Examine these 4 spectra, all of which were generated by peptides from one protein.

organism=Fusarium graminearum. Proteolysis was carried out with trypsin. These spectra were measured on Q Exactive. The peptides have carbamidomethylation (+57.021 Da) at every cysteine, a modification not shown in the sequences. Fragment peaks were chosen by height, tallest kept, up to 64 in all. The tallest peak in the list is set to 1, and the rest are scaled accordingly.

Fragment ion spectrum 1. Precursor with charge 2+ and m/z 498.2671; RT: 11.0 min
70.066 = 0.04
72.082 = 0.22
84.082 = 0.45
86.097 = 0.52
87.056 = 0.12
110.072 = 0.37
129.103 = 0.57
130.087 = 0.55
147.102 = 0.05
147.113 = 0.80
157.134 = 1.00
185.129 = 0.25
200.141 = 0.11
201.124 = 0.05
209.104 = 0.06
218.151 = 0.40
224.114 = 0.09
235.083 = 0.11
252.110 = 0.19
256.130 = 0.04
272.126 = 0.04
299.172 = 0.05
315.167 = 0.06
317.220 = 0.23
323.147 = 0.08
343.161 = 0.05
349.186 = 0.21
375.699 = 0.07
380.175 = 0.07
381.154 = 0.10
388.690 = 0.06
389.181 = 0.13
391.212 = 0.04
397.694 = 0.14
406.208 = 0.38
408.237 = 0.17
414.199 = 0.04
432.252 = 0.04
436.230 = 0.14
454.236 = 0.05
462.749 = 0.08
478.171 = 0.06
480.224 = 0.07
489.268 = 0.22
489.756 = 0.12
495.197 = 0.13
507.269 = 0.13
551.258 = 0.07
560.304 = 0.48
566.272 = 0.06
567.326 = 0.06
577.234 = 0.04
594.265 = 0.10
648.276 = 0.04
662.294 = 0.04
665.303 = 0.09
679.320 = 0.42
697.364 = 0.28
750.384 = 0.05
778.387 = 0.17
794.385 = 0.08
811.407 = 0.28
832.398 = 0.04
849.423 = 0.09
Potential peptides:
#1 AINHAGDVAK, probability 0.99
Peak annotations: 147.113 = y1; 218.151 = y2; 317.220 = y3; 489.268 = y5; 560.304 = y6; 697.364 = y7; 349.186 = y7²⁺; 811.407 = y8; 406.208 = y8²⁺; 462.749 = y9²⁺; 185.129 = b2; 299.172 = b3; 436.230 = b4; 507.269 = b5; 679.320 = b7; 778.387 = b8; 849.423 = b9; 129.103 = y1-H2O; 130.087 = y1-NH3; 200.141 = y2-H2O; 201.124 = y2-NH3; 794.385 = y8-NH3; 397.694 = y8-NH3²⁺; 454.236 = y9-NH3²⁺; 662.294 = b7-NH3; 832.398 = b9-NH3; 157.134 = a2; 408.237 = a4; 489.756 = parent-NH3²⁺; 209.104 = HA internal; 224.114 = NH-CO internal; 252.110 = NH internal; 272.126 = GDV internal; 323.147 = NHA internal; 343.161 = AGDV internal; 381.154 = HAGD internal; 72.082 = immonium V; 84.082 = immonium K-NH3; 86.097 = immonium L/I; 87.056 = immonium N; 110.072 = immonium H

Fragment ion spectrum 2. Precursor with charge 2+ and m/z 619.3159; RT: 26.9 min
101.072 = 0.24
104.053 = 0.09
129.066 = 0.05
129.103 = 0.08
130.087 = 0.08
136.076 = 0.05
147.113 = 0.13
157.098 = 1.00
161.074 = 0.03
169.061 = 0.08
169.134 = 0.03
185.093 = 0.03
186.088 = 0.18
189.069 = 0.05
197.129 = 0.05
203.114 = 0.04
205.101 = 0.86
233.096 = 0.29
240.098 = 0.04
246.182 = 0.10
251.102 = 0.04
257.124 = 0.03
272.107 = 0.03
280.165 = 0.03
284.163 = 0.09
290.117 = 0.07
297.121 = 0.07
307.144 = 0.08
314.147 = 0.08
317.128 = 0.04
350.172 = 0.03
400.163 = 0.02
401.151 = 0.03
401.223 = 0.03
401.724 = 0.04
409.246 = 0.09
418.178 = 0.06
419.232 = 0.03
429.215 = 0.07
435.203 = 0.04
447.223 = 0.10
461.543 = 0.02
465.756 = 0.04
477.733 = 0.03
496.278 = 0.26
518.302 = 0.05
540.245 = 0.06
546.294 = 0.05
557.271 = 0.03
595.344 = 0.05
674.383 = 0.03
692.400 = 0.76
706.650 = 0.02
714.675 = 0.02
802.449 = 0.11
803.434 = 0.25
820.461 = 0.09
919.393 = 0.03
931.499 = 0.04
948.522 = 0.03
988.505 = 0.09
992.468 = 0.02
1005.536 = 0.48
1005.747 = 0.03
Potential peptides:
#1 TMGQQPVSYVK, probability 0.99
Peak annotations: 147.113 = y1; 246.182 = y2; 409.246 = y3; 496.278 = y4; 595.344 = y5; 692.400 = y6; 820.461 = y7; 948.522 = y8; 1005.536 = y9; 233.096 = b2; 290.117 = b3; 418.178 = b4; 129.103 = y1-H2O; 130.087 = y1-NH3; 674.383 = y6-H2O; 802.449 = y7-H2O; 803.434 = y7-NH3; 401.724 = y7-H2O²⁺; 931.499 = y8-NH3; 465.756 = y8-H2O²⁺; 988.505 = y9-NH3; 272.107 = b3-H2O; 400.163 = b4-H2O; 401.151 = b4-NH3; 205.101 = a2; 161.074 = MG-CO internal; 169.134 = PV-CO internal; 186.088 = GQ internal; 189.069 = MG internal; 197.129 = PV internal; 251.102 = SY internal; 257.124 = QQ internal; 284.163 = PVS internal; 314.147 = GQQ internal; 317.128 = MGQ internal; 350.172 = VSY internal; 447.223 = PVSY internal; 546.294 = PVSYV internal; 101.072 = immonium Q; 104.053 = immonium M; 136.076 = immonium Y

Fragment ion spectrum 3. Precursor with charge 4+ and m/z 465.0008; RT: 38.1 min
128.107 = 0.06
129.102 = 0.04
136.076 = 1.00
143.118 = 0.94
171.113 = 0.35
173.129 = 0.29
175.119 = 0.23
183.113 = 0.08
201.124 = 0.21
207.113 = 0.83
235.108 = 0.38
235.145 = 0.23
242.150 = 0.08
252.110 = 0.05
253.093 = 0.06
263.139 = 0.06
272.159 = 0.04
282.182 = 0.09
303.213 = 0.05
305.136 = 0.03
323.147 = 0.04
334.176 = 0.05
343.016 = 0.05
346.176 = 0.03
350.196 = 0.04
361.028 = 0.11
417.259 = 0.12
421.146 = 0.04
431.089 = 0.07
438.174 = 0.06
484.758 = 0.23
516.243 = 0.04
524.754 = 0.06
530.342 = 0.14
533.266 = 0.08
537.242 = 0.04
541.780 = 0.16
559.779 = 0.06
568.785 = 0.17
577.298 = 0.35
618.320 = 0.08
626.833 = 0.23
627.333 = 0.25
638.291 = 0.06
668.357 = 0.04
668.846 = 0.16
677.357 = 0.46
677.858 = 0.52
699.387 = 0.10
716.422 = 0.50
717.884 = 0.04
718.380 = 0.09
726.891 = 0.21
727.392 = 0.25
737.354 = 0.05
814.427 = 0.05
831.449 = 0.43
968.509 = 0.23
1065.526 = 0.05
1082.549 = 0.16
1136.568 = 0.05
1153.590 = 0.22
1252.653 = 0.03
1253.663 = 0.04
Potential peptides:
#1 AVAYVTVANHDWLNKR, probability 0.99
Peak annotations: 175.119 = y1; 303.213 = y2; 417.259 = y3; 530.342 = y4; 716.422 = y5; 831.449 = y6; 968.509 = y7; 484.758 = y7²⁺; 1082.549 = y8; 541.780 = y8²⁺; 1153.590 = y9; 577.298 = y9²⁺; 1252.653 = y10; 626.833 = y10²⁺; 677.357 = y11²⁺; 726.891 = y12²⁺; 171.113 = b2; 242.150 = b3; 814.427 = y6-NH3; 1065.526 = y8-NH3; 533.266 = y8-NH3²⁺; 1136.568 = y9-NH3; 568.785 = y9-NH3²⁺; 618.320 = y10-NH3²⁺; 668.357 = y11-H2O²⁺; 668.846 = y11-NH3²⁺; 717.884 = y12-H2O²⁺; 718.380 = y12-NH3²⁺; 143.118 = a2; 173.129 = VT-CO internal; 183.113 = VT-H2O internal; 201.124 = VT internal; 207.113 = AY-CO internal; 235.108 = AY internal; 235.145 = YV-CO internal; 252.110 = NH internal; 253.093 = HD internal; 263.139 = YV internal; 272.159 = TVA internal; 323.147 = ANH internal; 334.176 = VAY internal; 438.174 = ANHD internal; 136.076 = immonium Y; 627.333 = y10²⁺+i; 677.858 = y11²⁺+i; 727.392 = y12²⁺+i; 1253.663 = y10+i

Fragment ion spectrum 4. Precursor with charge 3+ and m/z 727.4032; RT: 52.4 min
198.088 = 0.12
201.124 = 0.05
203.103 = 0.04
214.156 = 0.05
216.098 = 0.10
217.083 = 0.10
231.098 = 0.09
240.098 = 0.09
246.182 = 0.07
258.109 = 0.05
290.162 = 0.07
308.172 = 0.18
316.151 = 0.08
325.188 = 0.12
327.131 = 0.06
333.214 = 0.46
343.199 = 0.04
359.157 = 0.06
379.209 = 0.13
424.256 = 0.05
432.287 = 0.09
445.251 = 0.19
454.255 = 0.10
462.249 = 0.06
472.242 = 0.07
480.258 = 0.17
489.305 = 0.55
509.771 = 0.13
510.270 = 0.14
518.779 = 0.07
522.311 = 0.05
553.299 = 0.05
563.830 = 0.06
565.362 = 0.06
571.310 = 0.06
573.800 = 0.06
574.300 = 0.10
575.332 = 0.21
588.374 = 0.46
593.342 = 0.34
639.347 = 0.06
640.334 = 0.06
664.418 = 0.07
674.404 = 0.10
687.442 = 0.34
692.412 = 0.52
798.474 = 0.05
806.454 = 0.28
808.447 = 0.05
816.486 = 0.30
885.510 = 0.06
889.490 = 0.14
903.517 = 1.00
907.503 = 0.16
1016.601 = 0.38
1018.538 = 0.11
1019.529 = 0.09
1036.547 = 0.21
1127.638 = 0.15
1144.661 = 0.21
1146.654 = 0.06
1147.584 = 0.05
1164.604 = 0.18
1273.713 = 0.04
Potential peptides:
#1 GLHATLVNTEQLSEVVGVSVK, probability 0.99
Peak annotations: 246.182 = y2; 333.214 = y3; 432.287 = y4; 489.305 = y5; 588.374 = y6; 687.442 = y7; 816.486 = y8; 903.517 = y9; 1016.601 = y10; 1144.661 = y11; 1273.713 = y12; 308.172 = b3; 379.209 = b4; 480.258 = b5; 593.342 = b6; 692.412 = b7; 806.454 = b8; 907.503 = b9; 454.255 = b9²⁺; 1036.547 = b10; 518.779 = b10²⁺; 1164.604 = b11; 639.347 = b12²⁺; 798.474 = y8-H2O; 885.510 = y9-H2O; 1127.638 = y11-NH3; 563.830 = y11-H2O²⁺; 290.162 = b3-H2O; 462.249 = b5-H2O; 575.332 = b6-H2O; 674.404 = b7-H2O; 889.490 = b9-H2O; 445.251 = b9-H2O²⁺; 1018.538 = b10-H2O; 1019.529 = b10-NH3; 509.771 = b10-H2O²⁺; 1147.584 = b11-NH3; 573.800 = b11-H2O²⁺; 664.418 = a7; 198.088 = NT-H2O internal; 201.124 = LS internal; 203.103 = TE-CO internal; 216.098 = NT internal; 217.083 = SE internal; 231.098 = TE internal; 240.098 = EQ-H2O internal; 258.109 = EQ internal; 316.151 = SEV internal; 343.199 = VGVS internal; 359.157 = TEQ internal; 472.242 = TEQL internal; 510.270 = b10-H2O²⁺+i

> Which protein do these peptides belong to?
Uncharacterized protein (FUG_LOCUS220943, A0A2H3FG44, Gibberella zeae).

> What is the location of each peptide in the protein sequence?
AINHAGDVAK (119-128), TMGQQPVSYVK (129-139), AVAYVTVANHDWLNKR (209-224), GLHATLVNTEQLSEVVGVSVK (225-245).

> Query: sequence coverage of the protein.
In residues: 58 of 300, or 19%.